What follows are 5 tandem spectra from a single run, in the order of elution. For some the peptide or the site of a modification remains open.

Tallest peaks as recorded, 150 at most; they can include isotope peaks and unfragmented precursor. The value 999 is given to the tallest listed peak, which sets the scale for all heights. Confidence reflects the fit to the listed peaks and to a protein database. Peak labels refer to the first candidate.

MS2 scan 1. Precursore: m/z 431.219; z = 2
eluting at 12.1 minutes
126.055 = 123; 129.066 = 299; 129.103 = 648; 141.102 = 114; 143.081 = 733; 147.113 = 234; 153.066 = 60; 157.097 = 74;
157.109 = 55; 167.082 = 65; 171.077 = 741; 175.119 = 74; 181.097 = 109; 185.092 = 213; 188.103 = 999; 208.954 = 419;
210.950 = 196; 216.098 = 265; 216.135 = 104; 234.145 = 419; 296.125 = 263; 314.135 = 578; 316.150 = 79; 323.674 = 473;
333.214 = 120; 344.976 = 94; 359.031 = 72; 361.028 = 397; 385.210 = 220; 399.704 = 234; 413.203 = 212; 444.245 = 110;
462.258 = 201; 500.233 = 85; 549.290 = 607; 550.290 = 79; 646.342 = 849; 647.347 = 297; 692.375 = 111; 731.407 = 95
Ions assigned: y1-H2O = 129.103 | y1 = 147.113 | int. PS-CO = 157.097 | int. PS-H2O = 167.082 | int. PS = 185.092 | a2 = 188.103 | b2 = 216.098 | y2-H2O = 216.135 | y2 = 234.145 | b3-NH3 = 296.125 | int. PSE = 314.135 | int. SEV = 316.150 | y6(2+) = 323.674 | y3 = 333.214 | int. PSEV = 413.203 | y4-H2O = 444.245 | y4 = 462.258 | int. PSEVS = 500.233 | y5 = 549.290 | y5 isotope = 550.290 | y6 = 646.342 | y6 isotope = 647.347
Best candidate: NTPSEVSK (99%)
Calculated mass: 860.4240 Da; Source protein: SMP-30/Gluconolactonase/LRE-like region domain-containing protein (AFUA_8G01980, Q4WBE2); Precursor neutral mass: 860.423 Da

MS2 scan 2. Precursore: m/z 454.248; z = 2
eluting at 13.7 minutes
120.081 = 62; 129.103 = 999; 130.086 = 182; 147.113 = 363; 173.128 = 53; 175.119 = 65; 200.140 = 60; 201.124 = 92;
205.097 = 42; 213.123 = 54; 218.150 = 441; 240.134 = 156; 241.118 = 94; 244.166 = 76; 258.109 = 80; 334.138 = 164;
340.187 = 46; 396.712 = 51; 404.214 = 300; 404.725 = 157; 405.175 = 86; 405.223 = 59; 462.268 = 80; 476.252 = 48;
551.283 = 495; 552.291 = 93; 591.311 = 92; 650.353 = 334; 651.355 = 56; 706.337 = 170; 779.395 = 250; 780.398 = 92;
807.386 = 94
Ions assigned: imm F = 120.081 | y1-H2O = 129.103 | y1-NH3 = 130.086 | y1 = 147.113 | y2-H2O = 200.140 | y2-NH3 = 201.124 | int. FG = 205.097 | y2 = 218.150 | b2-H2O = 240.134 | b2-NH3 = 241.118 | int. GEA = 258.109 | int. FGE = 334.138 | b3-NH3 = 340.187 | y4 = 404.214 | int. FGEA = 405.175 | y5 = 551.283 | y5 isotope = 552.291 | y6 = 650.353 | y6 isotope = 651.355 | y7 = 779.395 | y7 isotope = 780.398
Best candidate: KEVFGEAK (99%)
Calculated mass: 906.4811 Da; Source protein: LEA domain protein (AFUA_3G11550, Q4WY27); Precursor neutral mass: 906.481 Da

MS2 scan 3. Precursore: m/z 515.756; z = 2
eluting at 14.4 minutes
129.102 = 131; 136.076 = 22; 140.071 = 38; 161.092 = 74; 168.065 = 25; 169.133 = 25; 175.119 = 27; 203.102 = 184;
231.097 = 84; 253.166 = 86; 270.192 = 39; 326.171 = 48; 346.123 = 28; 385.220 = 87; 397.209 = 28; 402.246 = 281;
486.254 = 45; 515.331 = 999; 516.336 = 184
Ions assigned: y2 = 161.092 | a2 = 203.102 | b2 = 231.097 | int. PVE = 326.171 | b3 = 346.123 | int. PVEA = 397.209 | y5 = 486.254
Best candidate: TEDAKPVEAA (75%) or anything else (25%)
Precursor neutral mass: 1029.497 Da

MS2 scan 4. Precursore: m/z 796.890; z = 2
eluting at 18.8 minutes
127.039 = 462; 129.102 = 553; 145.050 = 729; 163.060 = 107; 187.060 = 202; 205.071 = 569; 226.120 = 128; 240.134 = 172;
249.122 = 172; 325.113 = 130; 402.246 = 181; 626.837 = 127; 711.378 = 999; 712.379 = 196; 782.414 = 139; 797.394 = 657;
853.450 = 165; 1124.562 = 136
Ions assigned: int. AAP = 240.134 | a2 = 249.122 | y3 = 402.246 | y6 = 711.378 | y6 isotope = 712.379 | y7 = 782.414 | y8 = 853.450
Best candidate: FEKSTM[+15.9949]AAPPDNLR (90%)
Calculated mass: 1591.7664 Da; Source protein: chitinase (AFUA_3G07160, A4D9F7); Precursor neutral mass: 1591.765 Da

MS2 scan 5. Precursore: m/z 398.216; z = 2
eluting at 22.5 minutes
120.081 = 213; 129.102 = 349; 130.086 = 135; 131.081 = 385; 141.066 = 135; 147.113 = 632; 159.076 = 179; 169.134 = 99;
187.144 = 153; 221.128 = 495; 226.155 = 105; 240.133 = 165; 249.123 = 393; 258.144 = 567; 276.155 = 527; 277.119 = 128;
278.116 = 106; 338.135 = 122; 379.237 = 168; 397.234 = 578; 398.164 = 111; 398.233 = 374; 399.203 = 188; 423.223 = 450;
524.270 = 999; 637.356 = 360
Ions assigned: imm F = 120.081 | y1-H2O = 129.102 | y1-NH3 = 130.086 | a2 = 131.081 | b2-H2O = 141.066 | y1 = 147.113 | b2 = 159.076 | int. TF-CO = 221.128 | int. TF = 249.123 | y2-H2O = 258.144 | y2 = 276.155 | int. FE = 277.119 | y3 = 423.223 | y4 = 524.270 | y5 = 637.356
Best candidate: GTLTFEK (99%)
Calculated mass: 794.4174 Da; Source protein: chitinase (AFUA_3G07160, A4D9F7); Precursor neutral mass: 794.417 Da

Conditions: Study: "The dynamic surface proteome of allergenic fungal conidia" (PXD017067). Experimental condition: material: resting conidia. The proteins underwent trypsin digestion. Spectra from Q Exactive.